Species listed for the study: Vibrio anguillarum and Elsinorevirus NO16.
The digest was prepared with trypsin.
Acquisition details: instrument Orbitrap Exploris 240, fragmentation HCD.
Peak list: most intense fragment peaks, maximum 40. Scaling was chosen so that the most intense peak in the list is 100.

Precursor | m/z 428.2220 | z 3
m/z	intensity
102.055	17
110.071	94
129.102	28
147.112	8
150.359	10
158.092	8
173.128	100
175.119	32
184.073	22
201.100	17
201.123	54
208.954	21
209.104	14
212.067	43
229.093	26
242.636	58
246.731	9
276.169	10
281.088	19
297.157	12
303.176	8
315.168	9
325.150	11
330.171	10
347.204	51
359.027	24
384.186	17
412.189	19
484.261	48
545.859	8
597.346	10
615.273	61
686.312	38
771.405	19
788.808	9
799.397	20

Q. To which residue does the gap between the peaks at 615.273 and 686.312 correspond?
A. With a residue mass of 71.037, alanine (A) matches the gap of 71.039.

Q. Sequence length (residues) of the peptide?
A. Its length is 11 residues.

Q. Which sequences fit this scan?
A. DRVEDALHATR
ID confidence: 99%

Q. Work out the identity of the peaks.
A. 175.119 (y(1)+) | 276.169 (y(2)+) | 347.204 (y(3)+) | 484.261 (y(4)+) | 242.636 (y(4)++) | 597.346 (y(5)+) | 615.273 (b(5)+) | 686.312 (b(6)+) | 799.397 (b(7)+) | 158.092 (y(1)-NH3+) | 771.405 (a(7)+) | 209.104 (int HA) | 102.055 (immonium E) | 110.071 (immonium H)

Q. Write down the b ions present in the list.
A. b5, b6 and b7.

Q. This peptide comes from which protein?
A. Chaperonin GroEL (groL, A0ABD4KMS5, Vibrio anguillarum), residues 394 to 404.

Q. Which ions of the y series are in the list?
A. y1, y2, y3, y4 and y5.

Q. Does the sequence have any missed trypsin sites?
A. The chain stayed uncut after R2, which makes 1.